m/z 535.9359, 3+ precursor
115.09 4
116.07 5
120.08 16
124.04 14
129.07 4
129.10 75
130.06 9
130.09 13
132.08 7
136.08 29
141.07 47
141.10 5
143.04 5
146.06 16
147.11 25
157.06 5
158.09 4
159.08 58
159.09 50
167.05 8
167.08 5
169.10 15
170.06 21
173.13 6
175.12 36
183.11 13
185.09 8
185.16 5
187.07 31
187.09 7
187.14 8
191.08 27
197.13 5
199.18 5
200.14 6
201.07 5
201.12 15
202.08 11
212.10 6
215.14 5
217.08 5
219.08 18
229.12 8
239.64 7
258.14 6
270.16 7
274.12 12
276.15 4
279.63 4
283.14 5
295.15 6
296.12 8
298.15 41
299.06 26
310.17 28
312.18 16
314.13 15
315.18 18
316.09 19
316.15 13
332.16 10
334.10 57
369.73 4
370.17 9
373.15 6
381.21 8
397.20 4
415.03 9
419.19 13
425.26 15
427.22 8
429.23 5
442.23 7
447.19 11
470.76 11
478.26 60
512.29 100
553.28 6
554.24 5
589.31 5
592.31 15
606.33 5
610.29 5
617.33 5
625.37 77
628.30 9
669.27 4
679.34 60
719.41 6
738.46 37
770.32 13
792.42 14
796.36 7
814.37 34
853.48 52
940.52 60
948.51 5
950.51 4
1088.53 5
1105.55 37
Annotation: {"147.11": "y1 +K", "310.17": "y2 +Y", "381.21": "y3 +A", "478.26": "y4 +P", "239.64": "y4(2+)", "592.31": "y5 +N", "679.34": "y6 +S", "792.42": "y7 +I", "1105.55": "y10 +PSE", "553.28": "y10(2+)", "617.33": "y11(2+) +K", "187.07": "b2 +GE", "373.15": "b3 +W", "814.37": "b7", "129.10": "y1-H2O", "130.09": "y1-NH3", "796.36": "b7-H2O", "159.08": "a2", "283.14": "internal NPA", "296.12": "internal PSE-H2O", "314.13": "internal PSE", "332.16": "internal PAY", "370.17": "internal SNPA", "427.22": "internal PSEI", "442.23": "internal KPSE", "136.08": "imm Y", "159.09": "imm W"}
Matches:
#1 GEWKPSEISNPAYK - high
PTMs: none | Error: +1.5 ppm | Explained intensity: 37% | Bond coverage: 10 of 13 | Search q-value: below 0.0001 | Source protein: Calreticulin (CALR, A0A671VE88) | Taxon: Sparus aurata | Observed mass: 1604.786 Da | Order taken from the database: G1-E2, P5-E7
Likely interfering peptide: MSDLLSIHR, 2+, precursor 536.28. Ions: y1 175.12, b2 219.08, y2 312.18, b3 334.10, y3 425.26, b4 447.19, y4 512.29, y5 625.37, y6 738.46, y7 853.48, y8 940.52

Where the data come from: Organism of origin: Sparus aurata. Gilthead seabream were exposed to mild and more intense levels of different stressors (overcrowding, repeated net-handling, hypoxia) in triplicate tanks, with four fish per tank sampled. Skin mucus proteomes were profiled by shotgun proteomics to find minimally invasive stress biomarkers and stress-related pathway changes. Protease: trypsin. The data come from Q Exactive.